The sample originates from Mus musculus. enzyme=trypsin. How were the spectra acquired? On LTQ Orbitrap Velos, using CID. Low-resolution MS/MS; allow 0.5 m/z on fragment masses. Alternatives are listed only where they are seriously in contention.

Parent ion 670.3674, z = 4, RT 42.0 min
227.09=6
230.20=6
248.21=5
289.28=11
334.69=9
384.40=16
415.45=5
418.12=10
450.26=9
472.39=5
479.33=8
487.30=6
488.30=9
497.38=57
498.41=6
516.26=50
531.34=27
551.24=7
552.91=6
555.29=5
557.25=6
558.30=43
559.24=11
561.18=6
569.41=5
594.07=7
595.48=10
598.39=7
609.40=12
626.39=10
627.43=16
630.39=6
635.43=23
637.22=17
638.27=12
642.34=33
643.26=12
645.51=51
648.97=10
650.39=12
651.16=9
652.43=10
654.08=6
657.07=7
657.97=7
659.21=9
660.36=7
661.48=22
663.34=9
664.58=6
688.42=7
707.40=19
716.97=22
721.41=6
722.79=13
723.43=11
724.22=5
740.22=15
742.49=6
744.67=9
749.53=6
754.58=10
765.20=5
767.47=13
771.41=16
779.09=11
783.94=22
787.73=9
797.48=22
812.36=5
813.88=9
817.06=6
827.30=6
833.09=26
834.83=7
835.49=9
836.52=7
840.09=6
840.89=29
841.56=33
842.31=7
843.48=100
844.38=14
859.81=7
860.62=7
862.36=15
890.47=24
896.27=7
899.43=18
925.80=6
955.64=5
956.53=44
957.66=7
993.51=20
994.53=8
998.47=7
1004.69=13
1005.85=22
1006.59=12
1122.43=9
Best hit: [+229.1629]-VTGAIC[+125.0477]VNSK[+229.1629]EPEVHLENR
Confidence: almost certain
Formula: C110[13C]8H194N30[15N]2O36S
Calculated mass: 2677.4263 Da
Precursor error: +5.3 ppm
Explained intensity: 39%
Backbone bonds with an ion: 13 of 18
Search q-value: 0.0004
From protein: Angiopoietin-related protein 2 (Angptl2, Q9R045)
Organism: Mus musculus
Precursor neutral mass: 2677.440 Da
Matched peaks: y2 289.28 | y5 2+ 334.69 | y6 2+ 384.40 | y3 418.12 | b3 487.30 | y8 2+ 497.38 | y4 531.34 | b4 558.30 | b4 isotope 559.24 | y5-H2O 650.39 | b15 3+ 716.97 | y6 767.47 | b10 2+ 779.09 | y11 2+ 783.94 | y12 2+ 840.89 | b11 2+ 843.48 | y13 2+ 890.47 | b6 899.43 | b13 2+ 956.53 | y8 993.51 | y8 isotope 994.53 | b7 998.47 | y14 2+ 1004.69 | y9 or b16-H2O 2+ 1122.43